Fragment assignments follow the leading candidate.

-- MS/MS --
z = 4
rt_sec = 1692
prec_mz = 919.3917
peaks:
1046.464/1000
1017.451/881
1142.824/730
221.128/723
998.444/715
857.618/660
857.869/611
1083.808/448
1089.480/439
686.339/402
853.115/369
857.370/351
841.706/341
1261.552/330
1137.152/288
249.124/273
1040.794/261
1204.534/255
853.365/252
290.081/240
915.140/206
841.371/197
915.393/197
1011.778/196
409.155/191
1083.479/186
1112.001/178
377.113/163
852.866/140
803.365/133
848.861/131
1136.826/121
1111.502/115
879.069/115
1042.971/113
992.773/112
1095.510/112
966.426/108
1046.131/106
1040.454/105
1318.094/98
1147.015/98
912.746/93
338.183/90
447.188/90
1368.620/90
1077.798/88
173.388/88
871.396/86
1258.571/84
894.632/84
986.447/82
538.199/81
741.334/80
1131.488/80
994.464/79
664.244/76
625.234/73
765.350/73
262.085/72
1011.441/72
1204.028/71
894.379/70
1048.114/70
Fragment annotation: 338.18 is y2; 686.34 is y5; 994.46 is y8; 1095.51 is y9; 1258.57 is y10; 1042.97 is y17++; 1111.50 is y18++; 741.33 is y18+++; 1147.02 is y19++; 1204.53 is y20++; 803.37 is y20+++; 1261.55 is y21++; 841.37 is y21+++; 1318.09 is y22++; 879.07 is y22+++; 1368.62 is y23++; 912.75 is y23+++; 998.44 is y25+++; 1017.45 is y26+++; 1046.46 is y27+++; 1089.48 is y28+++; 1142.82 is y29+++; 857.37 is y29++++; 249.12 is b2; 409.16 is b3; 538.20 is b4; 625.23 is b5; 664.24 is b6-H2O; 221.13 is a2; 915.14 is precursor-NH3++++; 262.09 is int. C[+57.0215]T; 290.08 is int. C[+57.0215]Q[+0.9840]; 377.11 is int. C[+57.0215]Q[+0.9840]S; 841.71 is y21+++ iso1; 857.62 is y29++++ iso1; 857.87 is y29++++ iso2; 915.39 is precursor-NH3++++ iso1; 1112.00 is y18++ iso1
Best candidate: TFC[+57.0215]Q[+0.9840]SGPC[+57.0215]TINN[+0.9840]AHNTESFTFYTGNHPHNYR (75%); TFC[+57.0215]Q[+0.9840]SGPC[+57.0215]TIN[+0.9840]NAHNTESFTFYTGNHPHNYR (15%)
Protein match: Uncharacterized protein (FEAC_24950, A0A0D8FU75); Location: 163-193; Organism: Ferrimicrobium acidiphilum; Neutral mass: 3673.538 Da

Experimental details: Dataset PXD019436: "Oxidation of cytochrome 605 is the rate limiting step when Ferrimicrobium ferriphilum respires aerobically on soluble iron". Species sampled: Ferrimicrobium acidiphilum DSM 19497. Recorded for this sample: run type: fraction series; strain: DSM 19497; material: cells; fraction: basic reverse phase fraction 10. Proteolytic enzyme: trypsin. Recorded with HCD fragmentation (instrument: Orbitrap Fusion).